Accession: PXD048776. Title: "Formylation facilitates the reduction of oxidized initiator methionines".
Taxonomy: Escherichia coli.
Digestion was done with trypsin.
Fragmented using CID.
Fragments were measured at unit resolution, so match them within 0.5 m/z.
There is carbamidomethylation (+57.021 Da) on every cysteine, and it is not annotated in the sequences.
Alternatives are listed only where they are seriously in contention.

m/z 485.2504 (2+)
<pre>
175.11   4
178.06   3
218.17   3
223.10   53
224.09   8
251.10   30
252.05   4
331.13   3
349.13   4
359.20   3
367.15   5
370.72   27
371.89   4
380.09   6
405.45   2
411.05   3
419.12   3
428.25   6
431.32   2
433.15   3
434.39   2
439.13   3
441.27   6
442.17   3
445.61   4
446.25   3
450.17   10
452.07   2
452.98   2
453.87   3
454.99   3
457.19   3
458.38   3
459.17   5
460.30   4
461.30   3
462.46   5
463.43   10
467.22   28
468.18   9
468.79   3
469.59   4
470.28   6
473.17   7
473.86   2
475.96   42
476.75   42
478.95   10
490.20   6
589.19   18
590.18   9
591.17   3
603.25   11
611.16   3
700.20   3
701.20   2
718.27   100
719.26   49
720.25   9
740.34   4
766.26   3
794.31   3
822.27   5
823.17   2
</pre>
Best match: NDHLMLAR (98%)
Molecular formula: C40H68N14O12S
Calculated mass: 968.4862 Da
Error: +0.1 ppm
Share of listed intensity explained: 18%
Backbone bonds with an ion: 5 of 7
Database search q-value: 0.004
Assignments: [(175.11, "y1"), (349.13, "b3-H2O"), (359.20, "y3"), (367.15, "b3"), (370.72, "y6(2+)"), (473.17, "y4-NH3"), (475.96, "parent-H2O(2+)"), (490.20, "y4"), (603.25, "y5"), (611.16, "b5"), (740.34, "y6")]